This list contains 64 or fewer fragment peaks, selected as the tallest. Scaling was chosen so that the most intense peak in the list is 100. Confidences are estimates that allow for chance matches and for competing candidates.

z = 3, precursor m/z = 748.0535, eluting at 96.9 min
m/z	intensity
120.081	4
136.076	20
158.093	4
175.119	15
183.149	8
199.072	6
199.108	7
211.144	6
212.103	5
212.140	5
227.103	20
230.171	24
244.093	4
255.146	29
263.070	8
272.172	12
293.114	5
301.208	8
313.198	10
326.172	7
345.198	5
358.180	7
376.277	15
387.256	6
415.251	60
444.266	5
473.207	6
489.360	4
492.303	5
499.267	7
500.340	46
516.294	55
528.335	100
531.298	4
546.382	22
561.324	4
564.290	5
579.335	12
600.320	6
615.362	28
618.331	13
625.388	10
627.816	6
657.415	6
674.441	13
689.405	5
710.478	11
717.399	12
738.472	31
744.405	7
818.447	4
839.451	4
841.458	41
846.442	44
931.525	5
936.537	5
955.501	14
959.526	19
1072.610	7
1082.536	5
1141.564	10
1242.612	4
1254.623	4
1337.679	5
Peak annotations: y1 (175.119); y2 (272.172); y4 (516.294); y5 (615.362); y6 (744.405); y7 (841.458); y8 (955.501); y10 (1141.564); y11 (1242.612); b1 (301.208); b2 (415.251); b3 (528.335); b4 (625.388); b5 (738.472); y1-NH3 (158.093); y2-NH3 (255.146); y4-NH3 (499.267); b7-CH4SO (936.537); a2 (387.256); a3 (500.340); a5 (710.478); int. IP-CO (183.149); int. PE-CO (199.108); int. IP (211.144); int. NP (212.103); int. PE (227.103); int. EN (244.093); int. M[Oxidation]D (263.070); int. PEV (326.172); int. PIM[Oxidation] (358.180); int. PIM[Oxidation]D (473.207); imm(F) (120.081); tag ion (230.171)
First choice: [TMT6plex]-ANIPIM[Oxidation]DTGENPEVPFPR
Confidence: 99%
Could also be: nothing close
PTMs: a TMT 6/10/11-plex tag on the N-terminus and oxidation on M6; Chemical formula: C96[13C]4H157N24[15N]O31S; Monoisotopic mass: 2241.1303 Da; Precursor mass error: +3.7 ppm; Bond coverage: 14 of 17; Organism: Mus musculus; Neutral mass: 2241.139 Da

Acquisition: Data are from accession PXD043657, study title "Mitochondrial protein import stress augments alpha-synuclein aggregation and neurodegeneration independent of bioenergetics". The sample analysed here came from Mus musculus. Mouse model of Parkinson disease expressing A53T alpha-synuclein was compared with the same model carrying a mild mitochondrial protein import clogger (Ant1 mutant). Detergent-insoluble fractions of spinal cord were analysed by TMT proteomics to find co-aggregating mitochondrial proteins. Experimental condition: material: spinal cord, Triton X-100 insoluble fraction; extract: 0.5% Triton X-100 insoluble fraction. The proteins had been digested by trypsin. The peptides were measured on Orbitrap Fusion Lumos.